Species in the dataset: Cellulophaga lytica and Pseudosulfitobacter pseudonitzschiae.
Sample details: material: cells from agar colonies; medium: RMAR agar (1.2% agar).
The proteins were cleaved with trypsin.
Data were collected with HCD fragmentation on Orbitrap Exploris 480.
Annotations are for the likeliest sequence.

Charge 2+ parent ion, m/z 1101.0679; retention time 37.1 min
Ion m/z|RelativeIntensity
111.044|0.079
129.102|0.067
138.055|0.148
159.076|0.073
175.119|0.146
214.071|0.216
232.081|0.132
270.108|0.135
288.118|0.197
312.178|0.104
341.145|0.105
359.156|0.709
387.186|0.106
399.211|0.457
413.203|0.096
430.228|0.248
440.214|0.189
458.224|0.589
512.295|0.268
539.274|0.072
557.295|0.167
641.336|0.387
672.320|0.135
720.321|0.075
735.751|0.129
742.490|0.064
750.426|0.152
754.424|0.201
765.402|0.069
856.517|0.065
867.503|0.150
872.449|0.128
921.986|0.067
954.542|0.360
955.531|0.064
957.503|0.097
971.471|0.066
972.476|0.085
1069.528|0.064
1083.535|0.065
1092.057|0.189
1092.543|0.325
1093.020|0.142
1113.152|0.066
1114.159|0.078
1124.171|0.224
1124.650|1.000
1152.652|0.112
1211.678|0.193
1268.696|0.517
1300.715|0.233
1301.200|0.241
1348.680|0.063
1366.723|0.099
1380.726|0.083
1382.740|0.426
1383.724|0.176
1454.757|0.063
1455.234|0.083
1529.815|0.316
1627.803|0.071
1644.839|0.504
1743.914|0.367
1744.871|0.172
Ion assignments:
175.12  y1
312.18  y2
399.21  y3
512.30  y4
641.34  y5
754.42  y6
867.50  y7
954.54  y8
1124.65  y10
1211.68  y11
1268.70  y12
1382.74  y13
1529.82  y14
765.40  y14++
1644.84  y15
1743.91  y16
872.45  y16++
921.99  y17++
957.50  y18++
159.08  b2
288.12  b3
359.16  b4
458.22  b5
557.30  b6
672.32  b7
1627.80  y15-NH3
270.11  b3-H2O
341.15  b4-H2O
440.21  b5-H2O
539.27  b6-H2O
430.23  a5
1092.06  parent-H2O++
1092.54  parent-NH3++
387.19  internal-SEAV
Candidate: ASEAVVDFNGSGLSLIEISHR
Assignment confidence: secure
Close rivals: -
Mods: none
Elemental formula: C95H153N27O33
Calculated monoisotopic mass: 2200.1124 Da
Share of listed intensity explained: 73%
Taxon: Cellulophaga lytica
Precursor neutral mass: 2200.121 Da
Residues the ladder does not order: A1-S2, G12-L13